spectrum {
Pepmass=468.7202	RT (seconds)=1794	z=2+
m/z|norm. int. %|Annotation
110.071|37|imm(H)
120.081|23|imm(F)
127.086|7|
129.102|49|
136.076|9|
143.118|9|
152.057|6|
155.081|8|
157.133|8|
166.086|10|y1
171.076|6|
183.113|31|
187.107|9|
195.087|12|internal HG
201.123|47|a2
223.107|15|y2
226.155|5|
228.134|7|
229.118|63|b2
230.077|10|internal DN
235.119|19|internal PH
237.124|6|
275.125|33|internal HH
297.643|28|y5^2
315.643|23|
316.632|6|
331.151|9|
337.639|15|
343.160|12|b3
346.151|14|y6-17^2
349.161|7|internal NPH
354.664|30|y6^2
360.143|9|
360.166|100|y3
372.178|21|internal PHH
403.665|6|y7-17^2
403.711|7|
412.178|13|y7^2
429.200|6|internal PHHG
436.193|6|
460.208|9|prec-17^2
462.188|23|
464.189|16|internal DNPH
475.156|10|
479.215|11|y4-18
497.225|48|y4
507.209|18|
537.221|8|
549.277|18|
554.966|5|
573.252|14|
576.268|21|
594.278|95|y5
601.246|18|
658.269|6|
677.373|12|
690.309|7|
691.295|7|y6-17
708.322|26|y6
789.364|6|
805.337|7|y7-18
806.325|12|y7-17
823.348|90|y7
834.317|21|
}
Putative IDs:
#1 LDNPHHGF 99%
Theoretical neutral mass: 935.4250 Da
Error: +0.9 ppm
Matched intensity: 66%
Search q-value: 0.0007
Source protein: Torsin-2A (TOR2A, Q5JU69)
Location: 236-243
Organism: Homo sapiens
Observed mass: 935.426 Da

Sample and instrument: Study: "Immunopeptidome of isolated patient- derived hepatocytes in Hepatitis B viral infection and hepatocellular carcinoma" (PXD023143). The sample material stems from Homo sapiens. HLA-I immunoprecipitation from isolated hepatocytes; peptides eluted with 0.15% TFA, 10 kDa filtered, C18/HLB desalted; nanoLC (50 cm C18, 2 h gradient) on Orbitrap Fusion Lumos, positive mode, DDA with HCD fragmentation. No protease digestion was performed before the peptides were measured. Fragment spectra were generated by HCD and measured on Orbitrap Fusion Lumos.